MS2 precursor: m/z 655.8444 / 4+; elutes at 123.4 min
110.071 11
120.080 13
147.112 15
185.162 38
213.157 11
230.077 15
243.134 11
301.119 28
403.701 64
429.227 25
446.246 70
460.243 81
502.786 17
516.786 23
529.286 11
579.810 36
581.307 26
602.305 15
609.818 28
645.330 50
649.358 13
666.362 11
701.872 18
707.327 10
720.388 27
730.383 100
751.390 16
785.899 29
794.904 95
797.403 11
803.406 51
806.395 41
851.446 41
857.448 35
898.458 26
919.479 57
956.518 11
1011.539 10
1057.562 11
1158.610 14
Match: VIHDHFGIIEGLMTTVHATTATQK
Estimated probability: 99%
Formula: C116H186N32O35S
Theoretical neutral mass: 2619.3479 Da
Precursor error: +0.2 ppm
Intensity explained: 83%
Cleavages seen: 15 of 23
Order not shown by the fragments: V1-I2, H3-H5, F6-G7, T19-Q23
Explained peaks:
147.112	y1
649.358	y6
720.388	y7
857.448	y8
429.227	y8^2
956.518	y9
1057.562	y10
529.286	y10^2
1158.610	y11
579.810	y11^2
645.330	y12^2
701.872	y13^2
730.383	y14^2
794.904	y15^2
851.446	y16^2
803.406	y22^3
213.157	b2
602.305	b5
806.395	b7
403.701	b7^2
919.479	b8
460.243	b8^2
516.786	b9^2
581.307	b10^2
609.818	b11^2
666.362	b12^2
785.899	y15-H2O^2
185.162	a2
243.134	int IE
110.071	imm H
120.080	imm F

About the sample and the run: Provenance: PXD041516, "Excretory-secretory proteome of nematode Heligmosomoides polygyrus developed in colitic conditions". The origin of the sample is Heligmosomoides polygyrus bakeri. Conditions of this sample: material: excretory-secretory products; time: L4 stage (6 days post infection). Proteolysis was carried out with trypsin. Source instrument: LTQ Orbitrap Elite.